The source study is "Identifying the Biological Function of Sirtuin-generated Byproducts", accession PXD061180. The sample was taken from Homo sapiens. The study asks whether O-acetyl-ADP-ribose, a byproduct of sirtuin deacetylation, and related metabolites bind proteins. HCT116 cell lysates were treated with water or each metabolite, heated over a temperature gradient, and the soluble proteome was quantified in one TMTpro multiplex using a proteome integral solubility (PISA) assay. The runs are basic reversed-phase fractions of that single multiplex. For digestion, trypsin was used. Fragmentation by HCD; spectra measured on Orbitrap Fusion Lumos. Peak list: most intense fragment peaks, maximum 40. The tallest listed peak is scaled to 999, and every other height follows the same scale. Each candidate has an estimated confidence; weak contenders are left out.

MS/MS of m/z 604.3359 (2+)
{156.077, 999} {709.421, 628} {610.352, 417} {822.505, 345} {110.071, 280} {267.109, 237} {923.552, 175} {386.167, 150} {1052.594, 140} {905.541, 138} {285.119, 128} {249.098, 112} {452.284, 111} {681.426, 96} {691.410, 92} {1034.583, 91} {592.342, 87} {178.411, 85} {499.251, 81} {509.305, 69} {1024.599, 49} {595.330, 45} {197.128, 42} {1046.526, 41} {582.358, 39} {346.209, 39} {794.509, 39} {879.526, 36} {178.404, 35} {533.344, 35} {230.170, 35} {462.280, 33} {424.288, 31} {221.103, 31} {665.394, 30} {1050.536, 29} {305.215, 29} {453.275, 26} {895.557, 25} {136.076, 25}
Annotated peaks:
110.071 imm H
156.077 y1
267.109 y2-H2O
285.119 y2
305.215 cleaved tag
386.167 y3
424.288 a1
452.284 b1
499.251 y4
509.305 b2
582.358 a3
592.342 b3-H2O
595.330 precursor-H2O 2+
610.352 b3
681.426 a4
691.410 b4-H2O
709.421 b4
794.509 a5
822.505 b5
895.557 a6
905.541 b6-H2O
923.552 b6
1024.599 a7
1034.583 b7-H2O
1052.594 b7
Ranked matches:
- (+304.21)-FGTVLTEH | secure
Chemical formula: C49[13C]7H87N11[15N]2O16; Theoretical neutral mass: 1206.6569 Da; Mass error: +0.3 ppm; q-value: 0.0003; Protein: 5-hydroxymethyl-dUMP N-hydrolase (DNPH1, O43598); Precursor neutral mass: 1206.657 Da; Residues the ladder does not order: none